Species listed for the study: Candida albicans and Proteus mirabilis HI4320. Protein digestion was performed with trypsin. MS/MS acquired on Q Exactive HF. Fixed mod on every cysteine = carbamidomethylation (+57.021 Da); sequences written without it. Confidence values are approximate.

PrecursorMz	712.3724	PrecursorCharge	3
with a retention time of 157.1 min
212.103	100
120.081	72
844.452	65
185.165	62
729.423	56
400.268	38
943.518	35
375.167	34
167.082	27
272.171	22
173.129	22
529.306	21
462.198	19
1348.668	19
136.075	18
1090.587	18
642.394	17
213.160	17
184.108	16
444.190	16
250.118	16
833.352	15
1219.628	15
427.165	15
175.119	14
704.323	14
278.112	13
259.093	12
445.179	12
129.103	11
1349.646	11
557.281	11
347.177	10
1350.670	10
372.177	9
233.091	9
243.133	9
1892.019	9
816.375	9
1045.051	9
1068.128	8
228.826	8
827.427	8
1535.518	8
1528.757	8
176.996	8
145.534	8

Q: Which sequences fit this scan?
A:
- LVPNYSIEEFVDSLEKPR - confident, 99%

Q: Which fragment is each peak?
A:
120.081 → imm F
136.075 → imm Y
175.119 → y1
184.108 → int(PN-CO)
185.165 → a2
212.103 → int(PN)
213.160 → b2
243.133 → int(IE)
250.118 → int(NY-CO)
259.093 → int(EE)
272.171 → y2
278.112 → int(NY)
372.177 → int(IEE)
375.167 → int(PNY)
400.268 → y3
462.198 → int(PNYS)
529.306 → y4
642.394 → y5
704.323 → int(PNYSIE)
729.423 → y6
827.427 → y7-NH3
844.452 → y7
943.518 → y8
1090.587 → y9
1219.628 → y10
1348.668 → y11

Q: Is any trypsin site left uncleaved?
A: None.

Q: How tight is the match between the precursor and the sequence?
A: With a calculated m/z of 712.3722, the error comes to +0.3 ppm.

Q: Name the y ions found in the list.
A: y1, y2, y3, y4, y5, y6, y7, y8, y9, y10 and y11.